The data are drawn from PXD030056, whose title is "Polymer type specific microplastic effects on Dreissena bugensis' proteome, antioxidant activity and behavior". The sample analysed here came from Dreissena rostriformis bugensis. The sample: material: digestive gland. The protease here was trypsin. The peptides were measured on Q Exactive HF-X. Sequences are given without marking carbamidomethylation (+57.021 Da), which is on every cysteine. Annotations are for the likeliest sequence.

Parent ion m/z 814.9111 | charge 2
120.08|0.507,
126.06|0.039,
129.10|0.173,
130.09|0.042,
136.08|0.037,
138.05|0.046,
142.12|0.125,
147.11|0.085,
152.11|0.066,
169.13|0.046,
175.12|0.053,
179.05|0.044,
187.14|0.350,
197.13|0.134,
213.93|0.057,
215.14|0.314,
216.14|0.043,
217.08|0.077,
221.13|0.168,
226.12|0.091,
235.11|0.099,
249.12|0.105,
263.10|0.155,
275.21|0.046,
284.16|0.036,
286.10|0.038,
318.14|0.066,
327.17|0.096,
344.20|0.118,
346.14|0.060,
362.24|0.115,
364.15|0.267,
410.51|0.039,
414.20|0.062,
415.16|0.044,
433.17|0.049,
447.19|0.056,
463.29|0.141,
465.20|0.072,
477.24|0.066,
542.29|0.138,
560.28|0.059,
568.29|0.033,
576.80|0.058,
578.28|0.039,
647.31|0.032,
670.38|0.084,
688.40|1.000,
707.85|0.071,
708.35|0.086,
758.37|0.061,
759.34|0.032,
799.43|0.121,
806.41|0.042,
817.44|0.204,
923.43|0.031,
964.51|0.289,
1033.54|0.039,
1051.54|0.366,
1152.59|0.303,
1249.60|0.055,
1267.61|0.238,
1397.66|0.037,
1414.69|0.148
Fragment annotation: immonium F = 120.08, y1-H2O = 129.10, y1-NH3 = 130.09, y1 = 147.11, a2 = 187.14, b2-H2O = 197.13, b2 = 215.14, int DT = 217.08, int TF-CO = 221.13, int PQ = 226.12, int SF = 235.11, int TF = 249.12, int FD = 263.10, y2 = 275.21, int PQT = 327.17, b3-H2O = 344.20, int TFD-H2O = 346.14, y3 = 362.24, int TFD = 364.15, int PQTS = 414.20, y4 = 463.29, int TFDT = 465.20, b4 = 477.24, int PQTSK = 542.29, y10^2+ = 576.80, b5 = 578.28, b6-H2O = 647.31, y6-H2O = 670.38, y6 = 688.40, y12^2+ = 707.85, y12^2+ 13C = 708.35, y13^2+ = 758.37, y7-H2O = 799.43, prec-NH3^2+ = 806.41, y7 = 817.44, y8 = 964.51, y9-H2O = 1033.54, y9 = 1051.54, y10 = 1152.59, y11 = 1267.61, y12-NH3 = 1397.66, y12 = 1414.69
Plausible peptides:
#1 LTFDTSFEPQTSKK, almost certain, 99%
Formula: C73H113N17O25
Calculated monoisotopic mass: 1627.8094 Da
Mass error: -1.0 ppm
Intensity explained: 86%
Protein: Voltage-dependent anion-selective channel protein 2 (DPMN_181893, A0A9D4DEK2)
Stretches of unproven order: P9-Q10